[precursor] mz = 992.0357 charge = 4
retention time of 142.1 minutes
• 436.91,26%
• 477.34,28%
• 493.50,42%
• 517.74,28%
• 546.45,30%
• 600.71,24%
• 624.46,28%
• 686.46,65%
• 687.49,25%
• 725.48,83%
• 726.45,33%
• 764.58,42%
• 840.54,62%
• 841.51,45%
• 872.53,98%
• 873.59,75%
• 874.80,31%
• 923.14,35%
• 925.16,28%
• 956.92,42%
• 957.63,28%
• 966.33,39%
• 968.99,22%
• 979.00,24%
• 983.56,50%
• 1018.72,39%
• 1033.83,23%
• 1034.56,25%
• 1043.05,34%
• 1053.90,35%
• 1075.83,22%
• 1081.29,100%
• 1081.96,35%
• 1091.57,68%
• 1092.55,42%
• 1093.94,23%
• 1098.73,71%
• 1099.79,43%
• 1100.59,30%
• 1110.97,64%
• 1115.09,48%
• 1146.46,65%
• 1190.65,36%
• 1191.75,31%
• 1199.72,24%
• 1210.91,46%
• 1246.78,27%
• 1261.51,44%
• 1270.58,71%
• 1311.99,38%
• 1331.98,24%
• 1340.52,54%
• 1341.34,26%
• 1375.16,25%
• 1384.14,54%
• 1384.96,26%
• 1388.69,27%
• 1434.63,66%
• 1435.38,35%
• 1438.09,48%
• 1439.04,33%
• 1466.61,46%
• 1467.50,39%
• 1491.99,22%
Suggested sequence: [+229.1629]-INTQWLLTSGTTEANAWK[+229.1629]STLVGH[+57.0215]DTFTK[+229.1629], probability 0.90
Elemental formula: C170[13C]12H285N42[15N]3O53; Precursor error: -4.2 ppm; Cleavages seen: 22 of 28; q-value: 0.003; From protein: Streptavidin (P22629); Organism: Streptomyces avidinii; Neutral mass: 3964.114 Da; Order not shown by the fragments: I1-Q4, S19-T20, T28-K29
Peak annotations:
  436.91 b5^2
  477.34 y2
  517.74 y6^2
  546.45 y7^2
  624.46 y3
  686.46 b4
  687.49 b4 M+1
  725.48 y4
  726.45 y4 M+1
  840.54 y5
  872.53 b5
  923.14 y21^3
  925.16 y12^2
  966.33 b16^2
  1034.56 y6
  1053.90 y14^2
  1081.29 b25^3
  1091.57 y7
  1092.55 y7 M+1
  1093.94 y25^3
  1098.73 b7
  1099.79 b7 M+1
  1110.97 y15^2
  1146.46 y16^2
  1190.65 y8
  1191.75 y8 M+1
  1199.72 b8
  1210.91 y17^2
  1261.51 y18^2
  1311.99 y19^2
  1331.98 b20^2
  1340.52 y20^2
  1384.14 y21^2
  1388.69 b21^2
  1434.63 y22^2
  1438.09 b22^2
  1466.61 b23^2
  1491.99 y11

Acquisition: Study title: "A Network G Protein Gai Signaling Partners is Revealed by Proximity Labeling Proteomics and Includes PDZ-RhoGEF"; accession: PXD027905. The sample is from Homo sapiens. Protein cleavage by trypsin. The spectra come from Orbitrap Fusion, and fragmentation was by CID. The fragment scans are low resolution (about ±0.5 m/z).